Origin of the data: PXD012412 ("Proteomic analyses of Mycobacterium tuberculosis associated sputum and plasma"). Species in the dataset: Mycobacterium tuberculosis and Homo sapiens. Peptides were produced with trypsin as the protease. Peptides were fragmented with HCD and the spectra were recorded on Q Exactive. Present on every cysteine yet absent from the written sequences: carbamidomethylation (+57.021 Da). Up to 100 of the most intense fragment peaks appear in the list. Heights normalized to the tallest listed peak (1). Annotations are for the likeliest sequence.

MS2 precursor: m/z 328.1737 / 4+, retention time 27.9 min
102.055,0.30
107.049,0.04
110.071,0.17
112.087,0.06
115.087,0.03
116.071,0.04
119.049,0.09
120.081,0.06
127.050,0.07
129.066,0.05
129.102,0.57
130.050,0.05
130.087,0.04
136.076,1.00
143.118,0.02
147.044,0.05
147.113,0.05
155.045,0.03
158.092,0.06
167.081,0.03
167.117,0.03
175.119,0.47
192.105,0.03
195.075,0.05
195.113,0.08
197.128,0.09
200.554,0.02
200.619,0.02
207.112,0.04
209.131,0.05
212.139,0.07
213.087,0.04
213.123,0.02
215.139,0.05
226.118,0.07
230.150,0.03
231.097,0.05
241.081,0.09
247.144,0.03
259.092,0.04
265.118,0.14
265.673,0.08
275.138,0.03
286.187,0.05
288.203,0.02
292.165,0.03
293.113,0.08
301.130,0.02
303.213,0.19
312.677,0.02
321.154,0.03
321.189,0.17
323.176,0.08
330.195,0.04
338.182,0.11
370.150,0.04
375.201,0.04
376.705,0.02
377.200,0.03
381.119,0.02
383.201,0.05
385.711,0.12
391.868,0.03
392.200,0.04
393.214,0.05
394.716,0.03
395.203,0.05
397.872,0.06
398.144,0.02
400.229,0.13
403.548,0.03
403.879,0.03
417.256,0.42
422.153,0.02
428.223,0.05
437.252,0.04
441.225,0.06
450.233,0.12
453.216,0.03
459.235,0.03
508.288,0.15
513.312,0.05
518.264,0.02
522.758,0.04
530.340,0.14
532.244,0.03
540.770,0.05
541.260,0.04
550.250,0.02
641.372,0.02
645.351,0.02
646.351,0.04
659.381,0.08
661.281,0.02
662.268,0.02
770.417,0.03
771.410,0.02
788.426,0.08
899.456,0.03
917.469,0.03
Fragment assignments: {"175.119": "y1 +R", "303.213": "y2 +K", "417.256": "y3 +N", "209.131": "y3++", "530.340": "y4 +I", "265.673": "y4++", "659.381": "y5 +E", "330.195": "y5++", "788.426": "y6 +E", "394.716": "y6++", "917.469": "y7 +E", "459.235": "y7++", "540.770": "y8++ +Y", "403.548": "y9+++ +K", "230.150": "b2 +TK", "393.214": "b3 +Y", "158.092": "y1-NH3", "286.187": "y2-NH3", "400.229": "y3-NH3", "200.619": "y3-NH3++", "513.312": "y4-NH3", "641.372": "y5-H2O", "321.189": "y5-H2O++", "770.417": "y6-H2O", "385.711": "y6-H2O++", "899.456": "y7-H2O", "450.233": "y7-H2O++", "212.139": "b2-H2O", "213.123": "b2-NH3", "375.201": "b3-H2O", "231.097": "int EE-CO", "241.081": "int EE-H2O", "259.092": "int EE", "265.118": "int YE-CO", "292.165": "int KY", "293.113": "int YE", "422.153": "int YEE", "550.250": "int KYEE", "102.055": "immonium E", "112.087": "immonium R-NH3", "136.076": "immonium Y", "403.879": "y9+++ 13C"}
Sequence: TKYEEEINKR (almost certain)
Mods: none | Molecular formula: C56H92N16O20 | Precursor error: -1.3 ppm | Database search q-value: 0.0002 | Source protein: Keratin, type II cytoskeletal 4 (KRT4, P19013) | Residues: 225-234 | Protein's organism: Homo sapiens | Observed mass: 1308.666 Da | Residues the ladder does not order: none